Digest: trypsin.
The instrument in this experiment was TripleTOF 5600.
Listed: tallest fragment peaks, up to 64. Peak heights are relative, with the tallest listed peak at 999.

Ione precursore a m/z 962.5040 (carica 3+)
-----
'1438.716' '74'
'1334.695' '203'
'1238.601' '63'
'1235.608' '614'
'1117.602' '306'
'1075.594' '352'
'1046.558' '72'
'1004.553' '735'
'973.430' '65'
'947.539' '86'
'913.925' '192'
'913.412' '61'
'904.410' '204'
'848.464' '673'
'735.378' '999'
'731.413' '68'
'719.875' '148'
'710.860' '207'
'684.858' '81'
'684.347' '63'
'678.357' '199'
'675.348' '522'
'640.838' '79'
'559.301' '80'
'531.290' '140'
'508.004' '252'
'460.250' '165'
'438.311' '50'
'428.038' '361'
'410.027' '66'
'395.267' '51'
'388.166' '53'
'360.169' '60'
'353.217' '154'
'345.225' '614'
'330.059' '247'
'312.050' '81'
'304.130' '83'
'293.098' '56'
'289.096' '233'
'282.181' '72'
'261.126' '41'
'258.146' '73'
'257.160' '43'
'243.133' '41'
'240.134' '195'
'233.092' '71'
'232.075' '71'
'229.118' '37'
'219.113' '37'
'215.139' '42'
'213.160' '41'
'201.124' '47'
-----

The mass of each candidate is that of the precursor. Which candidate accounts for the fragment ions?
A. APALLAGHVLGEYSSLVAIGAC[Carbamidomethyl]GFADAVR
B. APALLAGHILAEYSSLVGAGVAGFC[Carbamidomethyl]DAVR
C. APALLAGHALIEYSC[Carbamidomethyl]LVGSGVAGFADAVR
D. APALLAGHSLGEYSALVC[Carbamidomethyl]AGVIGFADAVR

D, sequence APALLAGHSLGEYSALVC[Carbamidomethyl]AGVIGFADAVR.

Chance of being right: 0.99
Fragment matches: internal-SL (201.124), internal-LV (213.160), internal-FA (219.113), internal-C[Carbamidomethyl]A (232.075), b(3) (240.134), y(2)-NH3 (257.160), internal-SLG (258.146), internal-PAL (282.181), internal-C[Carbamidomethyl]AG (289.096), y(3) (345.225), b(4) (353.217), internal-VC[Carbamidomethyl]AG (388.166), internal-PALL (395.267), y(4) (460.250), y(5) (531.290), b(12)^2 (559.301), b(13)^2 (640.838), b(14)-H2O^2 (675.348), y(6) (678.357), b(14)^2 (684.347), b(15)-H2O^2 (710.860), b(15)^2 (719.875), b(8) (731.413), y(7) (735.378), y(8) (848.464), y(9) (947.539), y(10) (1004.553), y(11) (1075.594), b(12) (1117.602), y(12) (1235.608), y(13) (1334.695), b(15) (1438.716)